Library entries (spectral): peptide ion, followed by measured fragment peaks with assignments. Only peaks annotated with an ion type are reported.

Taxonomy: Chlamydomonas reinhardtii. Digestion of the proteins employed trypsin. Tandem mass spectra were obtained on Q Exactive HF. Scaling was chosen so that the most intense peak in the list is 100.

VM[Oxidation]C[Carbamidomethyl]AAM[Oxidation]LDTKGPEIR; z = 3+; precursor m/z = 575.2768
- 1246.641: 17 (y11)
- 1111.606: 34 (y10-64)
- 915.487: 45 (y8)
- 800.460: 24 (y7)
- 699.408: 20 (y6)
- 571.320: 100 (y5)
- 554.294: 11 (y5-17)
- 514.297: 14 (y4)
- 288.202: 13 (y2)
- 175.119: 17 (y1)
Match probability: 0.99